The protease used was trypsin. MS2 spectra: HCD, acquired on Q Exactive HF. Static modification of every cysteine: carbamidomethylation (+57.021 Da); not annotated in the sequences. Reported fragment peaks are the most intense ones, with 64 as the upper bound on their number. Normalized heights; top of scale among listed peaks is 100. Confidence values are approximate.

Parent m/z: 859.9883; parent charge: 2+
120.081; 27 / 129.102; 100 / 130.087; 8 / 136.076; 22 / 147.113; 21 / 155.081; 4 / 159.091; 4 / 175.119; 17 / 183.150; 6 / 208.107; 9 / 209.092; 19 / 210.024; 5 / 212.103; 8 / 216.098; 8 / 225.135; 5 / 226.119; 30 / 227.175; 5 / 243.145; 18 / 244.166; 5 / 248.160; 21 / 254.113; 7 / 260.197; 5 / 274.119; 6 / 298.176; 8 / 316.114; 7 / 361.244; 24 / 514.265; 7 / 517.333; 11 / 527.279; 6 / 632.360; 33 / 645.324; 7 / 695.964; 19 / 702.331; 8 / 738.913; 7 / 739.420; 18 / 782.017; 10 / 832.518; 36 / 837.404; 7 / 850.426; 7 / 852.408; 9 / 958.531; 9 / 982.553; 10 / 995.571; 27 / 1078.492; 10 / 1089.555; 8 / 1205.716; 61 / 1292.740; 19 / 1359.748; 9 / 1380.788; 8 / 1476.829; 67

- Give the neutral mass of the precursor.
  By the relation M = (m/z − 1.00728) × 2, M is 1717.962 Da.

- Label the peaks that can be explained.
  - y1 +K, 147.113
- y2 +T, 248.160
- y3 +I, 361.244
- y5 +GV, 517.333
- y8 +TTL, 832.518
- y9 +Y, 995.571
- y11 +PL, 1205.716
- y12 +S, 1292.740
- y14 +PS, 1476.829
- y14^2, 738.913
- b2 +KN, 243.145
- b5 +PSS, 514.265
- b10, 1089.555
- y1-18, 129.102
- y1-17, 130.087
- b2-18, 225.135
- b2-17, 226.119
- int(NP), 212.103
- int(SPL), 298.176
- int(PSSPLY), 645.324
- Imm-Y, 136.076

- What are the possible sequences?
  KNPSSPLYTTLGVITK, probability 99%

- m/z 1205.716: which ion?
  Ion: y11. m/z: 1205.716. Corresponds to the last 11 residues (PLYTTLGVITK), charge 1+.

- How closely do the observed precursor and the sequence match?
  Compared with the calculated m/z (859.9880), the error amounts to +0.4 ppm.

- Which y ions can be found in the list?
  y1, y2, y3, y5, y8, y9, y11, y12 and y14.